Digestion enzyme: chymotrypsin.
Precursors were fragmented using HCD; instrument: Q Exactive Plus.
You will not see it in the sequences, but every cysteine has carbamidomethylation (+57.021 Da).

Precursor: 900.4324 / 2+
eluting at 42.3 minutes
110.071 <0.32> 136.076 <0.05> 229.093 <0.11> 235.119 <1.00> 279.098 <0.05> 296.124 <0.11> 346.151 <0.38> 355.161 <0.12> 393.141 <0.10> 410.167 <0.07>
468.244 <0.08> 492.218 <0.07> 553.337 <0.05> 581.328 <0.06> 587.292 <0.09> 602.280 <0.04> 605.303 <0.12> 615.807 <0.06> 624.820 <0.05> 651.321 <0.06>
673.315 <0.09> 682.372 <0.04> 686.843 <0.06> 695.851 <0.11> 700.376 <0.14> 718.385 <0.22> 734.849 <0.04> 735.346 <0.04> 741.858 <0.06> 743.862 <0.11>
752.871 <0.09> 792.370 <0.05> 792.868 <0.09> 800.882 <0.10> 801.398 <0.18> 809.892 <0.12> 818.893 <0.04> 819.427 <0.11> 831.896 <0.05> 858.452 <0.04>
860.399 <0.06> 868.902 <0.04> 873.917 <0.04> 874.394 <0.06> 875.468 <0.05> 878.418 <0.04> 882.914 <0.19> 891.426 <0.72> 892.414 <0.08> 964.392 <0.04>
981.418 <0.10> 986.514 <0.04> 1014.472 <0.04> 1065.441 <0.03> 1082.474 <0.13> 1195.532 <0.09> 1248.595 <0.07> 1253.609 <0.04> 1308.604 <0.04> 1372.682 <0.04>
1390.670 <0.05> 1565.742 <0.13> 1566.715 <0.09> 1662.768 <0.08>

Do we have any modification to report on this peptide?
No, none.

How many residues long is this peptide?
16 residues in total.

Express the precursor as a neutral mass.
It comes to 1798.850 Da, via (m/z − 1.00728) × 2.

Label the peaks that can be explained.
y2 +NY at 296.124, y3 +N at 410.167, y9 at 981.418, y10 +T at 1082.474, y14 at 1565.742, y15^2 +P at 831.896, b2 +HP at 235.119, b4 +EQ at 492.218, b5 +L at 605.303, b6 +I at 718.385, b7 +T at 819.427, b11^2 at 624.820, b13^2 +AA at 695.851, b14^2 +N at 752.871, b15^2 +N at 809.892, y2-NH3 at 279.098, y3-NH3 at 393.141, y9-NH3 at 964.392, y10-NH3 at 1065.441, b3-H2O at 346.151, b5-H2O at 587.292, b6-H2O at 700.376, b8-H2O at 858.452, b11-H2O^2 at 615.807, b12-H2O^2 at 651.321, b13-H2O at 1372.682, b13-H2O^2 at 686.843, b14-H2O^2 at 743.862, b15-H2O^2 at 800.882, p-H2O^2 at 891.426, int NN at 229.093, int PEQ at 355.161, int PEQL at 468.244, int PEQLI at 581.328, int PEQLIT at 682.372, imm. H at 110.071, imm. Y at 136.076

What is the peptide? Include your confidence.
1) HPEQLITGKEDAANNY, probability 99%

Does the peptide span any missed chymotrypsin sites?
The missed-cleavage count is 1, with no cut after L5.

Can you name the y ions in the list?
y2, y3, y9, y10, y14 and y15.